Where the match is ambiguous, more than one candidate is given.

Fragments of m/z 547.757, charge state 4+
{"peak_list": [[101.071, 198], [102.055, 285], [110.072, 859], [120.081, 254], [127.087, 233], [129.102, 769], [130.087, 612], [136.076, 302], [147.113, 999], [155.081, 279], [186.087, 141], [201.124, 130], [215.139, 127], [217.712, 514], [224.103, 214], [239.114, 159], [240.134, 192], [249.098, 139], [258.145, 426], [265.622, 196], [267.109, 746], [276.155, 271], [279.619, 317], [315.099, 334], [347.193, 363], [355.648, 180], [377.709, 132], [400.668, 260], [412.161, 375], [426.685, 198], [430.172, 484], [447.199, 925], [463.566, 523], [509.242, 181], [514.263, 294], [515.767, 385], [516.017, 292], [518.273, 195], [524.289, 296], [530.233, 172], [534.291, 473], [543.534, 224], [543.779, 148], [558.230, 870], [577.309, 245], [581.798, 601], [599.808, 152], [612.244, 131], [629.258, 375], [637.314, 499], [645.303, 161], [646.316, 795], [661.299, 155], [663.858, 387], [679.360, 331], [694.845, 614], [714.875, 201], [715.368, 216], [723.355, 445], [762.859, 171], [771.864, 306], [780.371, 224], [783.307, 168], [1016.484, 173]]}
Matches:
1. HEYQANGPEDLNRTCIAEK, probability 0.99
Modified residues: none
Formula: C91H142N28O33S
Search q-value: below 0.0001
Order taken from the database: H1-E2, L11-I16
Labelled peaks:
Imm-Q: 101.071
Imm-E: 102.055
Imm-H: 110.072
int. GP-CO: 127.087
y1-H2O: 129.102
y1-NH3: 130.087
Imm-Y: 136.076
y1: 147.113
int. GP: 155.081
int. AN: 186.087
a2: 239.114
b2-H2O: 249.098
y2-H2O: 258.145
b2: 267.109
y2: 276.155
b4++: 279.619
y3: 347.193
b7++: 400.668
b3-H2O: 412.161
b3: 430.172
y12+++: 463.566
y9-NH3++: 515.767
y9++: 524.289
a4: 530.233
b4: 558.230
y10++: 581.798
b5-NH3: 612.244
y11-H2O++: 637.314
y11++: 646.316
y12++: 694.845
y13++: 723.355
y14-NH3++: 771.864
y14++: 780.371
b7-NH3: 783.307

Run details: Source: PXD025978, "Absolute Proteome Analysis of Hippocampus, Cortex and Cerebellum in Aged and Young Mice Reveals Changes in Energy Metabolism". The biological material was derived from Mus musculus. The sample: strain: C57BL/10J; extract: SDS lysate, MED FASP LysC and trypsin digest. Protein digestion was performed with trypsin. Peptides were fragmented with HCD and the spectra were recorded on Q Exactive HF.